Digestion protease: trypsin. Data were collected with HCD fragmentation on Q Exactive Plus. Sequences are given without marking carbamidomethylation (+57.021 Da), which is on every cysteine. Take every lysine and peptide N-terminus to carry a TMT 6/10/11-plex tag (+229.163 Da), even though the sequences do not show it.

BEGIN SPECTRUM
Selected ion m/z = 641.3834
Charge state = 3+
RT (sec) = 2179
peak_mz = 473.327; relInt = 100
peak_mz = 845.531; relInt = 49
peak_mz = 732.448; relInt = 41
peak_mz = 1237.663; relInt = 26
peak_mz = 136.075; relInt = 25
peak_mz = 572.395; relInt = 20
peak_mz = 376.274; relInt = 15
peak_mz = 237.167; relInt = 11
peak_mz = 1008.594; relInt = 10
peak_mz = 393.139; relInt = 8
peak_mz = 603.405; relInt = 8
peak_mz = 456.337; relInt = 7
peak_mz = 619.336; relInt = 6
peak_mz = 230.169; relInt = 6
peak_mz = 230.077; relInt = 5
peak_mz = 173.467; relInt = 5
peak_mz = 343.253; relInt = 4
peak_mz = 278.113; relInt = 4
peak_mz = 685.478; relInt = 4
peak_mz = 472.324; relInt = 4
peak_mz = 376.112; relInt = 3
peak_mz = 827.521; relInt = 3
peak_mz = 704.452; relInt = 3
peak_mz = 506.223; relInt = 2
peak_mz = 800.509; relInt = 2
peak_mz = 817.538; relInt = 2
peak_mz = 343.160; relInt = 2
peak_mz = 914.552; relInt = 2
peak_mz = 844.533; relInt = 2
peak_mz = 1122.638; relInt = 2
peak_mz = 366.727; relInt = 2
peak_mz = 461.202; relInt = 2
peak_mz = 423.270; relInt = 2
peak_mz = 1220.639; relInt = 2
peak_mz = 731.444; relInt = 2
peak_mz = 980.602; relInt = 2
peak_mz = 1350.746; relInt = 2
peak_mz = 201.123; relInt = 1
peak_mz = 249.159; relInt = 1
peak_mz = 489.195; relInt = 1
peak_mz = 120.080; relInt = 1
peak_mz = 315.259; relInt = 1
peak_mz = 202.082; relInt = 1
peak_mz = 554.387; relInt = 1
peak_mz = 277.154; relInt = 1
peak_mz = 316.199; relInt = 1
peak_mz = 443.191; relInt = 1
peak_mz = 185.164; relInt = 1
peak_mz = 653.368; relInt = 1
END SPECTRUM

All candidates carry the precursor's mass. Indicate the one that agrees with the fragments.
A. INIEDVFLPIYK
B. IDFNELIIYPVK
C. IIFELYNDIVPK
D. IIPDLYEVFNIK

Best fit: C
Series b and y, matched ions: 2 for A, 4 for B, 16 for C and 4 for D.

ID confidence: 99%
Annotated peaks:
- y2, 473.327
- b5, 845.531
- b4, 732.448
- b8, 1237.663
- immonium Y, 136.075
- y3, 572.395
- y1, 376.274
- y2(2+), 237.167
- b6, 1008.594
- int YND, 393.139
- b3, 603.405
- b2, 456.337
- tag ion, 230.169
- int ND, 230.077
- b1, 343.253
- int YN, 278.113
- y4, 685.478
- b5-18, 827.521
- a4, 704.452
- int LYND, 506.223
- y5, 800.509
- a5, 817.538
- int NDI, 343.160
- y6, 914.552
- b7, 1122.638
- b8-17, 1220.639
- a6, 980.602
- b9, 1350.746
- int LY-28, 249.159
- immonium F, 120.080
- a1, 315.259
- int ND-28, 202.082
- y3-18, 554.387
- int LY, 277.154